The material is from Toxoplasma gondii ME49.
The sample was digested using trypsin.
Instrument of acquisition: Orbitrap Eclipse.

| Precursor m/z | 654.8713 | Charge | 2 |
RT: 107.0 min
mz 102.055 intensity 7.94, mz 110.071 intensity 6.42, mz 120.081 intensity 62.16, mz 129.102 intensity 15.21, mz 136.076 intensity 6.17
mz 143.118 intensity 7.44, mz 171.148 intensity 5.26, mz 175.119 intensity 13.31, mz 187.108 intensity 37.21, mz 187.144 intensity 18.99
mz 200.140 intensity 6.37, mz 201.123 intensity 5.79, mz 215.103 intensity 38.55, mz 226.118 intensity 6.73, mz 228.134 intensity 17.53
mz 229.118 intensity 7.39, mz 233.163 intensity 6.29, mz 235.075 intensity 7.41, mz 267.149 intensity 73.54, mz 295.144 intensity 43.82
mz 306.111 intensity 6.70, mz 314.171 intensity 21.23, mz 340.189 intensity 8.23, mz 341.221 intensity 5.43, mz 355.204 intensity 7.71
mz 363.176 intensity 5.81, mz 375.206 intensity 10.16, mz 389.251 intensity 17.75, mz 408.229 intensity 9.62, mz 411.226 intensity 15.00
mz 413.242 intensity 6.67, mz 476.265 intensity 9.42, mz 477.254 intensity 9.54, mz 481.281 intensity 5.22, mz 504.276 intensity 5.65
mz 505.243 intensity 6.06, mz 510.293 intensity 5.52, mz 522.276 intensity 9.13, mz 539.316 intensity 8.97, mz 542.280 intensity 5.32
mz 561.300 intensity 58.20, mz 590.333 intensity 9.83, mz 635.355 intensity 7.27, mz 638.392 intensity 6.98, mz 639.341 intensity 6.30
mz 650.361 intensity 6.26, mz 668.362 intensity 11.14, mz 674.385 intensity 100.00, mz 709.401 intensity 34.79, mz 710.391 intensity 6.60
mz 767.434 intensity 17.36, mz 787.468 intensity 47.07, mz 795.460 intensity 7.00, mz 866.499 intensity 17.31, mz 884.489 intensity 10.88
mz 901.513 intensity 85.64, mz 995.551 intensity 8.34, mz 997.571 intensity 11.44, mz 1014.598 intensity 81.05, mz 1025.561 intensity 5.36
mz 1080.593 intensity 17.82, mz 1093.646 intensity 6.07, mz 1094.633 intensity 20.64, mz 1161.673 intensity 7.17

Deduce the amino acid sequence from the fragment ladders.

In neutral form, the 2+ precursor at m/z 654.8713 has a mass of 1307.728 Da.

y fragments, read from the C-terminus, starting with one water and one proton (19.018):
y1 175.119: +156.101 = R
y3 389.251: +214.132 = possibly L/I + T (order not shown)
y4 504.276: +115.025 = D
y5 561.300: +57.024 = G
y6 674.385: +113.085 = L/I
y7 787.468: +113.083 = L/I
y8 901.513: +114.045 = N
y9 1014.598: +113.085 = L/I
y10 1161.673: +147.075 = F
Subtracting the last y ion from MH+: 147.06 = F

b fragments, read from the N-terminus, starting with one proton (1.007):
b2 295.144: +294.137 = a gap consistent with F + F
b3 408.229: +113.085 = L/I
b4 522.276: +114.047 = N
b5 635.355: +113.079 = L/I

Partial sequence: FFLNLLGD[214.132]R. Each L may be isoleucine.

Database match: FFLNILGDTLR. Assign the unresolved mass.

214.132 Da is TL, whose residues add up to 214.132.
Total: 1307.724 Da calculated, 1307.728 Da from the precursor.

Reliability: very strong
Fragment annotation: imm(F) (120.081), y1 (175.119), internal LN-CO (200.140), internal LN (228.134), a2 (267.149), b2 (295.144), internal LNI (341.221), internal FLN (375.206), y3 (389.251), b3 (408.229), y4 (504.276), b4-NH3 (505.243), b4 (522.276), y5 (561.300), b5 (635.355), y6 (674.385), y7 (787.468), y8-NH3 (884.489), y8 (901.513), y9-NH3 (997.571), y9 (1014.598), y10 (1161.673)